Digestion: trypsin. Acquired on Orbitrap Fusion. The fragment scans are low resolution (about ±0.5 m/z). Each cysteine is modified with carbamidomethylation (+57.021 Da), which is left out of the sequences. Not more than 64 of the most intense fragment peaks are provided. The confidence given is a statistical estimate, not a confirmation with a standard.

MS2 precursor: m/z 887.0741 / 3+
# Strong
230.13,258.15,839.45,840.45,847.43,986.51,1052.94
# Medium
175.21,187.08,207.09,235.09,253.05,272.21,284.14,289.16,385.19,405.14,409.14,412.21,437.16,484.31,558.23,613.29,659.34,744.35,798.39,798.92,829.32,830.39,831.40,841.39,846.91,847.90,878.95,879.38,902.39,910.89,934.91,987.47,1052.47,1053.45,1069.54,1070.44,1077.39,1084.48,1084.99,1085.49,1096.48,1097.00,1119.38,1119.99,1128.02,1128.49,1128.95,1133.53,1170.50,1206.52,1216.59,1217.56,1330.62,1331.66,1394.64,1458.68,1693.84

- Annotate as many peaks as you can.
  175.21 = y1, 230.13 = a2, 258.15 = b2, 272.21 = y2, 385.19 = y3, 405.14 = b3, 484.31 = y4, 613.29 = y5, 830.39 = y13^2+, 839.45 = y7, 840.45 = y7 13C, 879.38 = y14^2+, 910.89 = b15^2+, 986.51 = y8, 987.47 = y8 13C, 1084.99 = y18^2+, 1128.02 = y19^2+, 1128.95 = b19-H2O^2+, 1133.53 = y9, 1394.64 = y11

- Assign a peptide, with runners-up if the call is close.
  AWM[+15.9949]SPADQPHQNFM[+15.9949]FPEEVLPR, probability 99%

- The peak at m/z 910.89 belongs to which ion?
  What appears at m/z 910.89 is b15^2+, namely the first 15 residues (AWMSPADQPHQNFMF), charge 2+.

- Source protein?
  Photosystem II D2 protein (psbD, Q116J3), residues 327 to 348.